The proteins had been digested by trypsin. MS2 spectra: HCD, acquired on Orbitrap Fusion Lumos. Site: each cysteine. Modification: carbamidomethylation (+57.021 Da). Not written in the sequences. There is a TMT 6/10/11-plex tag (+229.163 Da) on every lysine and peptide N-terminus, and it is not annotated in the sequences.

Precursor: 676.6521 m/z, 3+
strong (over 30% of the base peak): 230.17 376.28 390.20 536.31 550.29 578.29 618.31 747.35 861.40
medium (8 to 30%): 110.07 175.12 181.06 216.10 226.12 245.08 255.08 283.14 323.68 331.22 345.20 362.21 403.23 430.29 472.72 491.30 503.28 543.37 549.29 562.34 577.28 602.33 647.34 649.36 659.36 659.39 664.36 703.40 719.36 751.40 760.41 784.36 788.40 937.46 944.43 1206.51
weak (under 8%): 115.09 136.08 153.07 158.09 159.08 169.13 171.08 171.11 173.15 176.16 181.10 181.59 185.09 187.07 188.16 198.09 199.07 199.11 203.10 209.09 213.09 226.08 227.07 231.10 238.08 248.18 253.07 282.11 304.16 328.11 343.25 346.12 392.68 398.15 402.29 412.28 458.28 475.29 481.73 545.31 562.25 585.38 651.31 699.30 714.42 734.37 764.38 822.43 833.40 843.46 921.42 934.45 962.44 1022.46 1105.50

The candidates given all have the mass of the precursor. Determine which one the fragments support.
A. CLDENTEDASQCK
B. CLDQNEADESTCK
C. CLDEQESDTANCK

Answer: A
Matches among the b and y ions: 13 for A, 5 for B and 10 for C.

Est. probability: 99%
Fragment ions: 376.28 (y1 +K), 536.31 (y2 +C), 664.36 (y3 +Q), 751.40 (y4 +S), 822.43 (y5 +A), 937.46 (y6 +D), 390.20 (b1 +C), 503.28 (b2 +L), 618.31 (b3 +D), 747.35 (b4 +E), 861.40 (b5 +N), 962.44 (b6 +T), 1206.51 (b8 +ED), 647.34 (y3-NH3), 734.37 (y4-NH3), 944.43 (b6-H2O), 362.21 (a1), 475.29 (a2), 719.36 (a4), 833.40 (a5), 934.45 (a6), 328.11 (int. TED-H2O), 346.12 (int. TED), 230.17 (intact tag)
Further peaks fit a co-eluting peptide: DLSGGEPQGAPTPVM(ox)THHEDLDR (4+, m/z 676.83): 175.12 (y1), 403.23 (y3), 458.28 (b2), 545.31 (b3), 602.33 (b4), 659.36 (b5), 784.36 (y6), 788.40 (b6), 921.42 (y7), 1022.46 (y8)